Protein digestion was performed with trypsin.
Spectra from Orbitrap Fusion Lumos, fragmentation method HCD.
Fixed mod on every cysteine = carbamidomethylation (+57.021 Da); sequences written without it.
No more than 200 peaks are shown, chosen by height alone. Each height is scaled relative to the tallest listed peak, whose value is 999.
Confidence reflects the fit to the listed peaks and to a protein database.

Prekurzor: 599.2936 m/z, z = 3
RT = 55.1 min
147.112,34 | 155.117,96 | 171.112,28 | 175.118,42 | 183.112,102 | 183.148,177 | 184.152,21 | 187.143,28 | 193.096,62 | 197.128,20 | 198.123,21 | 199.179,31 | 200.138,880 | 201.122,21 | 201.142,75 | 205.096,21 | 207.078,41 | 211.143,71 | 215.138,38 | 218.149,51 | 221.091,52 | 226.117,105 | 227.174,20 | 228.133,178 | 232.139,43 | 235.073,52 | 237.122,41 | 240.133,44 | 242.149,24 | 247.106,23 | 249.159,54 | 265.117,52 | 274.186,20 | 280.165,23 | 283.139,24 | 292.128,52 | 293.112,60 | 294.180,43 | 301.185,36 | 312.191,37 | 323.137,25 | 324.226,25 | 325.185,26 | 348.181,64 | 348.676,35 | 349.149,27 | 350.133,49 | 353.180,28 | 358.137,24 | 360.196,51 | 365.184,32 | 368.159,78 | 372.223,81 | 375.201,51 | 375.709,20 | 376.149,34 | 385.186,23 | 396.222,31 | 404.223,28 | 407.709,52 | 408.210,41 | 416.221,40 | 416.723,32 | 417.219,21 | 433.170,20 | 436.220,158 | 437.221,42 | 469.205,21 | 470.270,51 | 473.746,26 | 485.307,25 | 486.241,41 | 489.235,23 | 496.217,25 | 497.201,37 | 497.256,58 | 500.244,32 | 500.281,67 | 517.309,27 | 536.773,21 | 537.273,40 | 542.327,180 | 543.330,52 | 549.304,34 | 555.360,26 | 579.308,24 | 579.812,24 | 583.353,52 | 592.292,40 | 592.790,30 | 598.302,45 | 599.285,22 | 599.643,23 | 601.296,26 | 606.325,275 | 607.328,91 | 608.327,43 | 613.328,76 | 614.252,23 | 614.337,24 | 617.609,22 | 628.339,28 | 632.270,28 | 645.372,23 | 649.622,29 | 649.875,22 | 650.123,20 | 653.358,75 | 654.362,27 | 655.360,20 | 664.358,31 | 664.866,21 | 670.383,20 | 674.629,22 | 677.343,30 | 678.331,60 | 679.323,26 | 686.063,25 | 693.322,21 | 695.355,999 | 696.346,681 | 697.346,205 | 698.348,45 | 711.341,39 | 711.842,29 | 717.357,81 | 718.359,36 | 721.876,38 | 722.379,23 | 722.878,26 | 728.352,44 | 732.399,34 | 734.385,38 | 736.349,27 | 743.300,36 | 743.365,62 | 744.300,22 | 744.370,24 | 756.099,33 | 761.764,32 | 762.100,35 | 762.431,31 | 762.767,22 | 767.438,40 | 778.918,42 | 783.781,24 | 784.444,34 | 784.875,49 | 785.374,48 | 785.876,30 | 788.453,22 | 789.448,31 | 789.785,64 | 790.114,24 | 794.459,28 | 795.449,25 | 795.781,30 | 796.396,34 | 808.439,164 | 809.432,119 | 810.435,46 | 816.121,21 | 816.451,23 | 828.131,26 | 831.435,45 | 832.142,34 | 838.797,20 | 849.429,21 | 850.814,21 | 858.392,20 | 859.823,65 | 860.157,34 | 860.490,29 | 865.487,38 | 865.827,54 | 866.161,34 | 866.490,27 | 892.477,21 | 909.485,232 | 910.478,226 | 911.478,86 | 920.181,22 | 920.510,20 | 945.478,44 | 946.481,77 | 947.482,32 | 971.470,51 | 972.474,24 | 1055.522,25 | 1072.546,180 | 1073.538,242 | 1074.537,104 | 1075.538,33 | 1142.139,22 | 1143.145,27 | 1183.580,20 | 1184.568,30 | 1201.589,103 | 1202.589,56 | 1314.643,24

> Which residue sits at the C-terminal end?
Arginine (R)

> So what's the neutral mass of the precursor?
It is 1794.859 Da, since (m/z − 1.00728) × 3 gives that value.

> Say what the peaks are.
695.355 [y(6)], 200.138 [a(2)], 909.485 [y(8)], 1072.546 [y(9)], 228.133 [b(2)], 808.439 [y(7)], 1201.589 [y(10)], 368.159 [internal-FGY], 201.142 [a(2) isotope], 348.181 [y(6)++], 678.331 [y(6)-NH3], 497.256 [y(4)], 1202.589 [y(10) isotope], 360.196 [y(3)], 375.201 [b(3)], 784.875 [y(13)++], 350.133 [internal-GYQ[Deamidated]], 785.374 [y(13)++ isotope], 232.139 [y(2)], 294.180 [internal-TIP-H2O], 175.118 [y(1)], 592.292 [y(10)-H2O++], 711.341 [y(12)++], 312.191 [internal-TIP], 497.201 [internal-FGYQ[Deamidated]], 677.343 [y(6)-H2O], 785.876 [y(13)++ 2nd isotope], 1184.568 [y(10)-NH3], 592.790 [y(10)-H2O++ isotope], 711.842 [y(12)++ isotope], 601.296 [y(10)++], 1055.522 [y(9)-NH3], 536.773 [y(9)++], 1183.580 [y(10)-H2O]

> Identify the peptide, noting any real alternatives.
NIFGYQ[Deamidated]YTIPTHQGR
Confidence: 0.85

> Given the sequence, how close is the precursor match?
m/z calculated: 599.2969. Resulting error: -5.5 ppm.

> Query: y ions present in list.
y1, y2, y3, y4, y6, y7, y8, y9, y10, y12 and y13.